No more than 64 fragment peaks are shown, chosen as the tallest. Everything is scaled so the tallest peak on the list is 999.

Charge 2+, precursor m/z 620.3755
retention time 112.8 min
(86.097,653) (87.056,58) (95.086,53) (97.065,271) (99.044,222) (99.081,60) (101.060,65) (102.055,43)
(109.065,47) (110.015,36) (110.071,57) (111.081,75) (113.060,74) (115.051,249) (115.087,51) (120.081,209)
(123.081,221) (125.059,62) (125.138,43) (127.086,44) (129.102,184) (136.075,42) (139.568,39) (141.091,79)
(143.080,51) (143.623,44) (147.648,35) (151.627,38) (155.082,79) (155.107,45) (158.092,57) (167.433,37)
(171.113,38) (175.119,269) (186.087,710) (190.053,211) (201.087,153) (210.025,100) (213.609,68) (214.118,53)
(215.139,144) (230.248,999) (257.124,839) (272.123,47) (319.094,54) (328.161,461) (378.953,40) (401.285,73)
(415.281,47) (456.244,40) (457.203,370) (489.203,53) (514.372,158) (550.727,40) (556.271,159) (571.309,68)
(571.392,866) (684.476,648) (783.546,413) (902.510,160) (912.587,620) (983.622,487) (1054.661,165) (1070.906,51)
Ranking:
* [+43.0058]-AAAAEVLGLILR (99%)
Molecular formula: C55H98N16O16
Calculated mass: 1238.7347 Da
Precursor mass error: +1.4 ppm
Bond coverage: 10 of 11
Organism: Homo sapiens
Fragment matches: 86.097 (imm. L/I); 87.056 (a1); 102.055 (imm. E); 115.051 (b1); 115.087 (int. AA-28); 143.080 (int. AA); 158.092 (a2); 171.113 (int. LG); 175.119 (y1); 186.087 (b2); 201.087 (int. AE); 214.118 (int. AAA); 257.124 (b3); 272.123 (int. AAE); 328.161 (b4); 401.285 (y3); 457.203 (b5); 514.372 (y4); 556.271 (b6); 571.392 (y5); 684.476 (y6); 783.546 (y7); 912.587 (y8); 983.622 (y9); 1054.661 (y10)

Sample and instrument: In terms of species, the sample is from Homo sapiens. Experimental condition: material: lung tissue; clinical group: lung adenocarcinoma tumor; method: nanoLC-MS/MS, Q Exactive Plus, data-dependent, label-free. Peptides were fragmented with HCD.